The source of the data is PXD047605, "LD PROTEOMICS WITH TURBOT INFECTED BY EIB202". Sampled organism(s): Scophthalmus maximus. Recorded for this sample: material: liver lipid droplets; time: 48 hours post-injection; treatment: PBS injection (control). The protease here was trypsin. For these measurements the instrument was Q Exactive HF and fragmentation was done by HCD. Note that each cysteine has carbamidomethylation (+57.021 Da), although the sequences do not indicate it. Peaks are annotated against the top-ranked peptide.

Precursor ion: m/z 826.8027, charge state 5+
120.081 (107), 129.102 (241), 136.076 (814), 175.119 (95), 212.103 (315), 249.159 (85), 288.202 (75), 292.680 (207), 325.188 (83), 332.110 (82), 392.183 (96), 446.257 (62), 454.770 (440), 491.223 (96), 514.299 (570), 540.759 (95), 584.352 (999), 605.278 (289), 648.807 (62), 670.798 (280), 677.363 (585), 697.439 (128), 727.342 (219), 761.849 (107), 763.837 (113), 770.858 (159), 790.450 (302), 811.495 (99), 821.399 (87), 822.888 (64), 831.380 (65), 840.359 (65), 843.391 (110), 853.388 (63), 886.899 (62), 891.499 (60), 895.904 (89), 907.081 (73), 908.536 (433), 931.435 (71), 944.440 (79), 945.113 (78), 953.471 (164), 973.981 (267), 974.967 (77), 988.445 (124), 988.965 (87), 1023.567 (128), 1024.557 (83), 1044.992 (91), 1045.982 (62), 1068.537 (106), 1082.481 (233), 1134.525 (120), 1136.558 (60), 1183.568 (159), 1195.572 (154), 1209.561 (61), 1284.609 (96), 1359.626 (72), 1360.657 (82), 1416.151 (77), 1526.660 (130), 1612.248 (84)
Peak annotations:
175.119	y1 +R
584.352	y5
292.680	y5²⁺
697.439	y6 +L
908.536	y8 +PN
454.770	y8²⁺
1023.567	y9 +D
853.388	b7
491.223	b8²⁺ +Q
540.759	b9²⁺ +V
1209.561	b10 +E
605.278	b10²⁺
670.798	b11²⁺ +M
727.342	b12²⁺ +I
770.858	b13²⁺ +S
895.904	b15²⁺ +YS
931.435	b16²⁺ +A
988.445	b17²⁺ +N
1044.992	b18²⁺ +L
1359.626	b24²⁺
1416.151	b25²⁺ +I
944.440	b25³⁺
891.499	y8-NH3
446.257	y8-NH3²⁺
120.081	b2-H2O²⁺
761.849	b13-H2O²⁺
843.391	b14-H2O²⁺
886.899	b15-H2O²⁺
212.103	internal-PN
325.188	internal-PNL
392.183	internal-YLD
136.076	imm. Y
Peptide call: KQHNTEDQVEMISYSANLGFSHSNIYLDPNLPNVVR (highly likely)
Mods: none | Monoisotopic mass: 4128.9963 Da | Share of listed intensity explained: 57% | Bond coverage: 18 of 35 | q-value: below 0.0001 | Order taken from the database: K1-D7, Y14-S15, G19-N24, Y26-L27, P29-N30, P32-V35
Probable second peptide in the scan: KFGYDDNLELTDDYLYPELR/3 at m/z 827.06, with y2 288.202, y4 514.299, y5 677.363, y6 790.450, b7 840.359, y8 1068.537, b9 1082.481, y9 1183.568, b10 1195.572, y10 1284.609, b13 1526.660